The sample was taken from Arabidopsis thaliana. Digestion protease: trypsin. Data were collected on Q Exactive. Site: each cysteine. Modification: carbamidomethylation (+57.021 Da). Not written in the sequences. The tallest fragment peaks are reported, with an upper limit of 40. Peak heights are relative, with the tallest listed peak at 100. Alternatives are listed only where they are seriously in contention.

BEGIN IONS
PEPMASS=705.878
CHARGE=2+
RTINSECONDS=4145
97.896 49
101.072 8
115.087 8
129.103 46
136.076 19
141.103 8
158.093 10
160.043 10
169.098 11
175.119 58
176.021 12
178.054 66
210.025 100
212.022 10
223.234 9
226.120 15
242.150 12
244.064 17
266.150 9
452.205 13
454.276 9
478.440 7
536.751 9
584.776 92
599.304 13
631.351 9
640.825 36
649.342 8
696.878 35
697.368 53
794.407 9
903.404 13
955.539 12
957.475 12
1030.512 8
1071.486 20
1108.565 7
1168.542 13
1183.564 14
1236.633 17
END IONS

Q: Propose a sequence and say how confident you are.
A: LPSRYYQSLQR
ID confidence: 99%

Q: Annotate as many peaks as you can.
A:
y1	175.12
y5	631.35
y6	794.41
y7	957.48
y10(2+)	649.34
b4	454.28
b9	1108.57
b10	1236.63
y1-17	158.09
y9-17	1183.56
y10-17(2+)	640.83
prec-18(2+)	696.88
prec-17(2+)	697.37
immonium Q	101.07
immonium Y	136.08

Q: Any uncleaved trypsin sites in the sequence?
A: missed=1; after R4.

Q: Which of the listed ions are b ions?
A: b4, b9 and b10.

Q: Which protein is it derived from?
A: (thale cress) hypothetical protein (AT9943_LOCUS4842, A0A7G2E388), residues 249 to 259; it is shared, with other genes numbering 5.